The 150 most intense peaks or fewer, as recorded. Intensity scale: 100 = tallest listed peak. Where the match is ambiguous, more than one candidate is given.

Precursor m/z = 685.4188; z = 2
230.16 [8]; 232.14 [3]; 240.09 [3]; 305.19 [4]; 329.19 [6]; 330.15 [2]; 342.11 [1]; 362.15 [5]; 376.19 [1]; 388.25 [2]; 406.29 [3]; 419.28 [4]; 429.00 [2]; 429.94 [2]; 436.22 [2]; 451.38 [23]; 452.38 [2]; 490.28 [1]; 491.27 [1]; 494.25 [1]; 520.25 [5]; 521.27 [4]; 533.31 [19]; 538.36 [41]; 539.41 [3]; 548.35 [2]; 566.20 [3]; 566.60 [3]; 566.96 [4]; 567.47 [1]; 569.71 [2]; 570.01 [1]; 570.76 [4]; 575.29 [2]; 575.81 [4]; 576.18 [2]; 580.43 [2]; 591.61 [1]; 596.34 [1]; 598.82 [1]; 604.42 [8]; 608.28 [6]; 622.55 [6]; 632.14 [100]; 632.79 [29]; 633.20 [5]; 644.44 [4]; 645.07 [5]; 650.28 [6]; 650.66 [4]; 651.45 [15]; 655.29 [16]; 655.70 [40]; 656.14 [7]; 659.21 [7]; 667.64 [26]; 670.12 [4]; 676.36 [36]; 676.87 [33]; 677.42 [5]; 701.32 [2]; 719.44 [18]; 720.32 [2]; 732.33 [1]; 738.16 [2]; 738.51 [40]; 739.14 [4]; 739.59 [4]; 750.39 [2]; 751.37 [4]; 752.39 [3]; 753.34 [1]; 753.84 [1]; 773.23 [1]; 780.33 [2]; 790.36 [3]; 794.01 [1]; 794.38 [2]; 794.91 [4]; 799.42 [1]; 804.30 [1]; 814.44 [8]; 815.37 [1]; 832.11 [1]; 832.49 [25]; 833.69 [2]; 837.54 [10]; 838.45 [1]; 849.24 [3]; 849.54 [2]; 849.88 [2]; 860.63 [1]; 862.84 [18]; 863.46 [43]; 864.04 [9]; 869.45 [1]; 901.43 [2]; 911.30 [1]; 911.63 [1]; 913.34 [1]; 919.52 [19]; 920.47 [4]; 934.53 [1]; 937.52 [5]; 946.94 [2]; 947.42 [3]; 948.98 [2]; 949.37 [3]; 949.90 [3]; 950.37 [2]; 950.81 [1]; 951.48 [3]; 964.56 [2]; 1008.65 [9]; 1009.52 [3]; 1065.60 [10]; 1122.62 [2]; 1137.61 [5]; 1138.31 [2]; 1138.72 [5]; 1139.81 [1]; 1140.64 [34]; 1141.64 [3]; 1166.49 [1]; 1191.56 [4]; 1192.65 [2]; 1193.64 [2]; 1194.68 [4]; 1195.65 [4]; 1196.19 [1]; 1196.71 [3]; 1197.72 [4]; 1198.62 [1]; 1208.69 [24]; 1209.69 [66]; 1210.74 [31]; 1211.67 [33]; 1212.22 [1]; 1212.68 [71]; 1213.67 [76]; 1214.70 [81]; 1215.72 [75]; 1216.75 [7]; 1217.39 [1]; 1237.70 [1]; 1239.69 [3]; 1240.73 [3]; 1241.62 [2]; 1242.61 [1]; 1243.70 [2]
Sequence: [TMTpro]-GGNVSLSK[TMTpro]
Confidence in the match: 99%
Mods: a TMTpro tag on the N-terminus and a TMTpro tag on K8 | Formula: C47[13C]14H106N12[15N]4O18 | Calculated monoisotopic mass: 1368.8222 Da | Precursor error: +0.6 ppm | Explained intensity: 21% | Cleavages seen: 7 of 7 | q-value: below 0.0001 | Neutral mass: 1368.823 Da | Residues the ladder does not order: none
Annotated peaks: 538.36 y2+; 738.51 y4+; 676.36 prec-H2O++; 832.49 b6+; 451.38 y1+; 919.52 b7+; 533.31 b3+; 719.44 b5+; 651.45 y3+; 837.54 y5+; 1008.65 y7+; 604.42 a4+; 814.44 b6-H2O+; 362.15 b1+; 920.47 b7+ M+1; 419.28 b2+; 1009.52 y7+ M+1; 539.41 y2+ M+1; 901.43 b7-H2O+; 452.38 y1+ M+1; 720.32 b5+ M+1; 838.45 y5+ M+1; 815.37 b6-H2O+ M+1

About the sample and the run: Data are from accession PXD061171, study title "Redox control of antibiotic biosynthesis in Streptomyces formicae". The sample was obtained from Streptomyces formicae. Protease for the digest: trypsin. Fragment spectra were generated by CID and measured on Orbitrap Eclipse. Expect fragment mass errors of up to 0.5 m/z.